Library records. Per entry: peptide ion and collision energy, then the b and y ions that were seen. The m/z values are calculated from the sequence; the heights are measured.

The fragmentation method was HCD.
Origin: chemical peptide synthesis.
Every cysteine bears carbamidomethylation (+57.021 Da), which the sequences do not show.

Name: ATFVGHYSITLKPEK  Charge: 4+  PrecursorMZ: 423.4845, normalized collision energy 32
147.113	16.0 [y1]
173.092	21.0 [b2]
251.155	1.0 [y4²⁺]
276.155	11.0 [y2]
358.221	5.0 [y6²⁺]
373.208	100.0 [y3]
405.896	6.0 [y10³⁺]
414.763	2.0 [y7²⁺]
424.903	10.0 [y11³⁺]
457.926	7.0 [y12³⁺]
501.303	23.0 [y4]
506.949	2.0 [y13³⁺]
539.811	5.0 [y9²⁺]
608.340	10.0 [y10²⁺]
614.387	12.0 [y5]
636.851	21.0 [y11²⁺]
686.385	15.0 [y12²⁺]
715.435	25.0 [y6]
759.919	2.0 [y13²⁺]
828.519	8.0 [y7]
915.551	20.0 [y8]
1078.614	20.0 [y9]

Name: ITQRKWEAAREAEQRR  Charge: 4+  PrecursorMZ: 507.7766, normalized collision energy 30
175.119	2.1 [y1]
230.143	10.6 [y3²⁺]
362.864	4.3 [y9³⁺]
507.280	42.6 [b8²⁺]
508.273	100.0 [y8²⁺]
605.322	4.3 [y14³⁺]
618.662	4.3 [b15³⁺]
639.005	8.5 [y15³⁺]
785.410	6.4 [b13²⁺]

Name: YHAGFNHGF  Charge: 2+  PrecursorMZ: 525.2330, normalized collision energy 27
166.086	4.0 [y1]
223.108	5.0 [y2]
301.130	92.0 [b2]
360.167	10.0 [y3]
372.167	23.0 [b3]
414.183	16.0 [b7²⁺]
429.188	5.0 [b4]
442.694	23.0 [b8²⁺]
443.701	60.0 [y8²⁺]
474.210	4.0 [y4]
576.257	2.0 [b5]
621.278	3.0 [y5]
678.299	27.0 [y6]
690.299	13.0 [b6]
749.337	100.0 [y7]
827.358	4.0 [b7]
886.395	3.0 [y8]

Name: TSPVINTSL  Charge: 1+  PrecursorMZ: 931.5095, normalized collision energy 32
132.102	1.0 [y1]
189.087	13.0 [b2]
219.134	8.0 [y2]
286.140	20.0 [b3]
320.182	13.0 [y3]
385.208	100.0 [b4]
434.225	10.0 [y4]
498.292	29.0 [b5]
547.309	12.0 [y5]
612.335	14.0 [b6]
713.383	6.0 [b7]
743.430	39.0 [y7]
800.415	1.0 [b8]
830.462	2.0 [y8]

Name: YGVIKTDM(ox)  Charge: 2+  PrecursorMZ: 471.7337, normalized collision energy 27
166.053	15.0 [y1]
221.092	82.0 [b2]
281.080	5.0 [y2]
320.160	30.0 [b3]
361.691	12.0 [y6²⁺]
382.128	14.0 [y3]
433.245	3.0 [b4]
510.223	54.0 [y4]
623.307	100.0 [y5]
662.387	1.0 [b6]
722.375	40.0 [y6]
777.414	6.0 [b7]
779.397	93.0 [y7]

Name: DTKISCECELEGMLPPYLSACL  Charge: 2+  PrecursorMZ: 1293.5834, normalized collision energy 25
292.133	8.0 [y2]
363.170	2.0 [y3]
450.202	4.0 [y4]
458.261	2.0 [b4]
545.293	1.0 [b5]
563.286	4.0 [y5]
823.402	4.0 [y7]
920.455	100.0 [y8]
1012.444	1.0 [b17²⁺]
1033.539	8.0 [y9]
1068.986	3.0 [b18²⁺]
1112.502	2.0 [b19²⁺]
1123.439	1.0 [b9]
1221.601	3.0 [y11]
1228.036	1.0 [b21²⁺]
1236.524	2.0 [b10]
1365.566	3.0 [b11]
1666.712	2.0 [b14]

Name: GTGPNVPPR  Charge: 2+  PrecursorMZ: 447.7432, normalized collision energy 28
159.076	3.0 [b2]
175.119	12.0 [y1]
272.172	6.0 [y2]
340.198	37.0 [y6²⁺]
368.709	16.0 [y7²⁺]
369.224	100.0 [y3]
468.293	12.0 [y4]
526.262	4.0 [b6]
582.336	12.0 [y5]
623.315	1.0 [b7]
679.389	10.0 [y6]
736.410	16.0 [y7]

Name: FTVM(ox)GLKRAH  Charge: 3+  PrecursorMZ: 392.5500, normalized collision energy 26
156.077	9.0 [y1]
227.114	1.0 [y2]
249.123	8.0 [b2]
341.211	4.0 [y6²⁺]
414.729	23.0 [y7²⁺]
464.263	70.0 [y8²⁺]
510.787	1.0 [b9²⁺]
511.310	4.0 [y4]
514.787	100.0 [y9²⁺]
681.415	9.0 [y6]
828.451	3.0 [y7]

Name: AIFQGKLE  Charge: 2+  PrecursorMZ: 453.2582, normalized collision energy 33
148.060	14.0 [y1]
185.128	48.0 [b2]
261.145	19.0 [y2]
287.663	2.0 [y5²⁺]
332.197	4.0 [b3]
361.198	13.0 [y6²⁺]
389.239	20.0 [y3]
446.261	100.0 [y4]
574.320	63.0 [y5]
721.388	44.0 [y6]
758.456	2.0 [b7]